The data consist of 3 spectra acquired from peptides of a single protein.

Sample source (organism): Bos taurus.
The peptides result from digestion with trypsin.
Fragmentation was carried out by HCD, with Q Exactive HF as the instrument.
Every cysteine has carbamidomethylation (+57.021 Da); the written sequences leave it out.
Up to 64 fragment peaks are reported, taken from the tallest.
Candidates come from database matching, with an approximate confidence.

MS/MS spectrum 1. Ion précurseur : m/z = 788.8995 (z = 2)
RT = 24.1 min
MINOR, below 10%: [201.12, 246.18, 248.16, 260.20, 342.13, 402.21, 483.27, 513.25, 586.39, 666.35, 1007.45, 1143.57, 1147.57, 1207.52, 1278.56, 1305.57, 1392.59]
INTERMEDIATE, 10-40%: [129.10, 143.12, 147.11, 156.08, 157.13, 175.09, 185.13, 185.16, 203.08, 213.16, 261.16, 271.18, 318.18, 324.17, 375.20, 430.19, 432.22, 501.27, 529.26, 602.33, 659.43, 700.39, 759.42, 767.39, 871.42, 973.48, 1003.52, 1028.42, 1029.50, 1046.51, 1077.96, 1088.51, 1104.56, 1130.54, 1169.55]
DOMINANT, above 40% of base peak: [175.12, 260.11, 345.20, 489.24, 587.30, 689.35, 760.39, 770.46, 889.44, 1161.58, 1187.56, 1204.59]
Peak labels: y1 +K = 147.11 | y3 +GG = 261.16 | y4 +G = 318.18 | y5 +G = 375.20 | y6 +G = 432.22 | y7 +G = 489.24 | y8 +L = 602.33 | y9 +S = 689.35 | y10 +A = 760.39 | y11 +E = 889.44 | y12 +R[Deamidated] = 1046.51 | y13 +T = 1147.57 | y14 +G = 1204.59 | b2 +MA = 203.08 | b3 +G = 260.11 | y1-H2O = 129.10 | y11-H2O = 871.42 | y12-NH3 = 1029.50 | y13-NH3 = 1130.54 | y14-NH3 = 1187.56 | b6-H2O = 513.25 | a2 = 175.09 | int SL = 201.12
Putative peptide: MAGIGTR[Deamidated]EASLGGGGGGK
Probability: 90%

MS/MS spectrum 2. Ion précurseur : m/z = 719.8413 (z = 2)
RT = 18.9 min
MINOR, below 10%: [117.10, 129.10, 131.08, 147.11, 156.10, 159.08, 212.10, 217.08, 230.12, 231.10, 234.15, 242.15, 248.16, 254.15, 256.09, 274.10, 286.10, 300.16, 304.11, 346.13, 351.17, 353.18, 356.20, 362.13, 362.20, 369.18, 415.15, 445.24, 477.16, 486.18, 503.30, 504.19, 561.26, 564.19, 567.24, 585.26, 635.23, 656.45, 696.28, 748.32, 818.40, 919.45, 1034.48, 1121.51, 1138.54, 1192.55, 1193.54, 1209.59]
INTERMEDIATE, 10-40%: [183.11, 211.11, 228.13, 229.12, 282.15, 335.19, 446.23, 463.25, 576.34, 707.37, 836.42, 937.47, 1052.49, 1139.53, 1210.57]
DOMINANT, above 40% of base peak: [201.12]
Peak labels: y1 +K = 147.11 | y2 +S = 234.15 | y3 +T = 335.19 | y4 +Q = 463.25 | y5 +I = 576.34 | y6 +M = 707.37 | y7 +E = 836.42 | y8 +T = 937.47 | y9 +N[Deamidated] = 1052.49 | y10 +S = 1139.53 | y11 +A = 1210.57 | b2 +EV = 229.12 | b3 +A = 300.16 | y1-H2O = 129.10 | y4-H2O = 445.24 | y4-NH3 = 446.23 | y8-H2O = 919.45 | y9-H2O = 1034.48 | y10-H2O = 1121.51 | y10-H2O^2 = 561.26 | y11-H2O = 1192.55 | y11-NH3 = 1193.54 | b2-H2O = 211.11 | b3-H2O = 282.15 | b4-H2O = 369.18 | b6-H2O = 585.26 | a2 = 201.12 | int AS-CO = 131.08 | int AS = 159.08 | int N[Deamidated]T = 217.08 | int TE = 231.10 | int IQ = 242.15 | int ASN[Deamidated]-H2O = 256.09 | int ASN[Deamidated] = 274.10 | int SN[Deamidated]T-H2O = 286.10 | int SN[Deamidated]T = 304.11 | int N[Deamidated]TE = 346.13
Putative peptide: EVASN[Deamidated]TEMIQTSK
Probability: 99%

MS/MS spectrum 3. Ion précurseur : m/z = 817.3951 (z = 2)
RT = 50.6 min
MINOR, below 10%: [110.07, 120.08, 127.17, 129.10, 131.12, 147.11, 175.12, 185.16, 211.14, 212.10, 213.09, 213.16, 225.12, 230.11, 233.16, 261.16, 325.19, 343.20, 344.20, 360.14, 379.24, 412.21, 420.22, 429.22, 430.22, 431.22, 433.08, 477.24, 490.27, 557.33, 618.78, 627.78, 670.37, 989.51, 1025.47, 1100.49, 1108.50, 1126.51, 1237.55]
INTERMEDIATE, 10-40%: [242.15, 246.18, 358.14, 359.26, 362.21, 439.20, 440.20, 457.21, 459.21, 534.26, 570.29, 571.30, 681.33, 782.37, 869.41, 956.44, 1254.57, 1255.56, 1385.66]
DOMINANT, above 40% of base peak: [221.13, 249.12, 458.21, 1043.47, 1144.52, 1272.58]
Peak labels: y1 +R = 175.12 | y4 +GST = 420.22 | y5 +G = 477.24 | y6 +G = 534.26 | y7 +F = 681.33 | y8 +T = 782.37 | y9 +S = 869.41 | y10 +S = 956.44 | y11 +S = 1043.47 | y12 +T = 1144.52 | y13 +Q = 1272.58 | y14 +L = 1385.66 | b2 +TF = 249.12 | b3 +L = 362.21 | y11-H2O = 1025.47 | y12-H2O = 1126.51 | y13-NH3 = 1255.56 | y13-H2O^2 = 627.78 | b3-H2O = 344.20 | b13-NH3 = 1254.57 | a2 = 221.13 | int QT-H2O = 212.10 | int QT = 230.11 | int FL-CO = 233.16 | int LQ = 242.15 | int FL = 261.16 | imm(F) = 120.08
Putative peptide: TFLQTSSSTFGGGSTR
Probability: 99%

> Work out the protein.
KRT15 protein (KRT15, Q17QL7).

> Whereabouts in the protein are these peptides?
TFLQTSSSTFGGGSTR (4-19), EVASNTEMIQTSK (305-317), MAGIGTREASLGGGGGGK (415-432).

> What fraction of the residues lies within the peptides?
10% (47 of 453 residues).